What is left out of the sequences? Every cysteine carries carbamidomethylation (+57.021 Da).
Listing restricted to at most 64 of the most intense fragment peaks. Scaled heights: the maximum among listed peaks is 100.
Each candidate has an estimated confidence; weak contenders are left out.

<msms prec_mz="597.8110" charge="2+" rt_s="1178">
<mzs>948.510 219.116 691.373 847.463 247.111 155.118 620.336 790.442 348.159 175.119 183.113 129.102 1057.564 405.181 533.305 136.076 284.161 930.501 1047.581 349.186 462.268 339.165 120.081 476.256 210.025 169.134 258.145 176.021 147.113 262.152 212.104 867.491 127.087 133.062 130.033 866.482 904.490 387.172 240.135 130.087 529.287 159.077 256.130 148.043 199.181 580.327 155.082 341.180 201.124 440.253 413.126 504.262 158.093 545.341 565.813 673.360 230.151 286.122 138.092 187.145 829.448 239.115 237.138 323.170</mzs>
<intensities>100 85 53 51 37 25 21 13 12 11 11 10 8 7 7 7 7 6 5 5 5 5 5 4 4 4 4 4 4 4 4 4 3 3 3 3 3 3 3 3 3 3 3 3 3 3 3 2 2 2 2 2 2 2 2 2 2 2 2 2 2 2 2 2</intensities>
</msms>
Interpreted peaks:
158.093 y1-NH3
159.077 internal TG
175.119 y1
183.113 b2-CH4SO
201.124 internal VT
219.116 a2
240.135 internal VTG-H2O
247.111 b2
258.145 internal VTG
262.152 y2
284.161 b3-CH4SO
341.180 b4-CH4SO
348.159 b3
349.186 y3
387.172 b4-H2O
405.181 b4
440.253 b5-CH4SO
462.268 y4
533.305 y5
565.813 prec-CH4SO++
620.336 y6
673.360 y7-H2O
691.373 y7
790.442 y8
829.448 y9-H2O
847.463 y9
930.501 y10-H2O
948.510 y10
1047.581 y11
Best hit: M(+15.99)VTGVASALSSR
Match confidence: 0.99
Other possibilities: none in contention
Molecular formula: C48H87N15O18S | Precursor error: +0.0 ppm | Explained intensity: 77% | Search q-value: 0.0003 | Taxon: Homo sapiens | Precursor neutral mass: 1193.607 Da

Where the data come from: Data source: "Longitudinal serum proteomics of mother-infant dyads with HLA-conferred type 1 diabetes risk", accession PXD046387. Species sampled: Homo sapiens. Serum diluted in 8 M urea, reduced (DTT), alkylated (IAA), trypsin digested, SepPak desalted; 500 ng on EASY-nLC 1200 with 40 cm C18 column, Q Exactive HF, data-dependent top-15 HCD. The sample: material: cord blood serum; clinical group: HLA-conferred type 1 diabetes risk; time: birth. Peptides were produced with trypsin as the protease. These are HCD spectra acquired on Q Exactive HF.